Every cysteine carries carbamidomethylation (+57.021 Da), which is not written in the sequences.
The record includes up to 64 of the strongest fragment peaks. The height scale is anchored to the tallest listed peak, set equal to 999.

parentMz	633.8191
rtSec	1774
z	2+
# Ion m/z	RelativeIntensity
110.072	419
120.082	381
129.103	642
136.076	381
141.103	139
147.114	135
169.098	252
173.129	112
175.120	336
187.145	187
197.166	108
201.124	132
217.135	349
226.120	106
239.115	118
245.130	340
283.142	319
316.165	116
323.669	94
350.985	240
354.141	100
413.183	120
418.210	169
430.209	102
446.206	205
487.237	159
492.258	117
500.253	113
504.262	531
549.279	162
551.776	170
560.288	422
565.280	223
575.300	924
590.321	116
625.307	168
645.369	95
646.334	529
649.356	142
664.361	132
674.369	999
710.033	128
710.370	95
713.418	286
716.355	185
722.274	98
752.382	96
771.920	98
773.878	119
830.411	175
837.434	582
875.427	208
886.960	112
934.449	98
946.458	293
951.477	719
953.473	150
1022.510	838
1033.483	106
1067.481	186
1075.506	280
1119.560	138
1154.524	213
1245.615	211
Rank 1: FPANYVAPMTR, probability 0.99
Mods: none
Elemental formula: C58H87N15O15S
Intensity explained: 57%
Bond coverage: 8 of 10
Protein match: GRB2-related adapter protein 2 (GRAP2, O75791)
Protein's organism: Homo sapiens
Labelled peaks:
| m/z | ion |
|---|---|
| 120.082 | imm F |
| 136.076 | imm Y |
| 141.103 | int(PA-CO) |
| 169.098 | int(PA) |
| 175.120 | y1+ |
| 217.135 | a2+ |
| 245.130 | b2+ |
| 283.142 | int(PAN) |
| 316.165 | b3+ |
| 413.183 | b4-NH3+ |
| 430.209 | b4+ |
| 446.206 | int(PANY) |
| 487.237 | y4-NH3+ |
| 504.262 | y4+ |
| 551.776 | y10-NH3++ |
| 560.288 | y10++ |
| 575.300 | y5+ |
| 625.307 | p-NH3++ |
| 674.369 | y6+ |
| 837.434 | y7+ |
| 934.449 | y8-NH3+ |
| 951.477 | y8+ |
| 1022.510 | y9+ |
| 1075.506 | b10-NH3+ |
| 1119.560 | y10+ |

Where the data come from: The analysed material came from Homo sapiens. The method of fragmentation was HCD.